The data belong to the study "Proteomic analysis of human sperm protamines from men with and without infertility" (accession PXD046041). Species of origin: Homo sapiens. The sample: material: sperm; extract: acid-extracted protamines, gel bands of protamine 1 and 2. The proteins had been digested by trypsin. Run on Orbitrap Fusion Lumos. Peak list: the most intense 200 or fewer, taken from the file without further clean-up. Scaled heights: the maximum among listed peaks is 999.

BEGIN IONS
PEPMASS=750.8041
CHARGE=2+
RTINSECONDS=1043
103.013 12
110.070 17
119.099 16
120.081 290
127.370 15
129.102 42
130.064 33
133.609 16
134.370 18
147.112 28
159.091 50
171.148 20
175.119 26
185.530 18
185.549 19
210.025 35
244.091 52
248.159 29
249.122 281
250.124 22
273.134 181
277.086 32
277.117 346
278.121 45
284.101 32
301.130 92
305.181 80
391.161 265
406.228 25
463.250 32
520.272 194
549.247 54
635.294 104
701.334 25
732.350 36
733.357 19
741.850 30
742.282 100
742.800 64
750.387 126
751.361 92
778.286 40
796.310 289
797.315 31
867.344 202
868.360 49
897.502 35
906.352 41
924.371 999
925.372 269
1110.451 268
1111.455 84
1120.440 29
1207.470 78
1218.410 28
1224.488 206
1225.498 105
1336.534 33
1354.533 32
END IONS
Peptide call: FENWGAC(cm)DGGTGTK
Confidence in the match: 99%
Mods: carboxymethylation on C7
Calculated monoisotopic mass: 1499.5987 Da
Cleavages seen: 12 of 13
Protein: Midkine (MDK, P21741)
Residues: 88-101
Species: Homo sapiens
Residues whose order the peaks leave open: F1-E2
Fragment ions:
120.081 → immonium F
129.102 → y1-H2O
147.112 → y1
159.091 → immonium W
244.091 → int EN
248.159 → y2
249.122 → a2
250.124 → a2+i
273.134 → int NW-CO
277.117 → b2
278.121 → b2+i
301.130 → int NW
305.181 → y3
391.161 → b3
406.228 → y4
463.250 → y5
520.272 → y6
635.294 → y7
796.310 → y8
797.315 → y8+i
867.344 → y9
906.352 → y10-H2O
924.371 → y10
925.372 → y10+i
1110.451 → y11
1111.455 → y11+i
1207.470 → y12-NH3
1224.488 → y12
1225.498 → y12+i